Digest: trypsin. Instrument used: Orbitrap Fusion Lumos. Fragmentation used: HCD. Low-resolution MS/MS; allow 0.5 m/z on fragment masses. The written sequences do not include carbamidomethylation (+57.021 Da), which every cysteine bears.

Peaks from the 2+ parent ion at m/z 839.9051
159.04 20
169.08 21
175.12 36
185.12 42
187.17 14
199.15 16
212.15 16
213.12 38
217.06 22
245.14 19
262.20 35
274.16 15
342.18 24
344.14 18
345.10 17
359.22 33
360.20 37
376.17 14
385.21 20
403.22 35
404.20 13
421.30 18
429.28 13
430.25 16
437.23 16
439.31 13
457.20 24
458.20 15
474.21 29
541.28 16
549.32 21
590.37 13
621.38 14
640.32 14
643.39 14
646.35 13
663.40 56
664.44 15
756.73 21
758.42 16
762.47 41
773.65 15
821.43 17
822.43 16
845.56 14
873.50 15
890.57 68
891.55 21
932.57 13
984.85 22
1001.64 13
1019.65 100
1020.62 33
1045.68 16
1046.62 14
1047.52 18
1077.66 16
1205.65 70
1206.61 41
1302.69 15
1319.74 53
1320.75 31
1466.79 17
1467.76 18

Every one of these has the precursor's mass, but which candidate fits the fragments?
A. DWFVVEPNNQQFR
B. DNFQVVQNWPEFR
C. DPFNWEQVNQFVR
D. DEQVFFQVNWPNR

C.

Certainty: confident
Identified fragments:
175.12	y1
274.16	y2
421.30	y3
549.32	y4
663.40	y5
762.47	y6
890.57	y7
1019.65	y8
1205.65	y9
1319.74	y10
1466.79	y11
213.12	b2
360.20	b3
474.21	b4
403.22	y3-H2O
646.35	y5-NH3
873.50	y7-NH3
1302.69	y10-NH3
342.18	b3-H2O
457.20	b4-NH3
643.39	b5-NH3
185.12	a2
159.04	W immonium
404.20	y3-H2O+i
664.44	y5+i
891.55	y7+i
1020.62	y8+i
1206.61	y9+i
1320.75	y10+i
1467.76	y11+i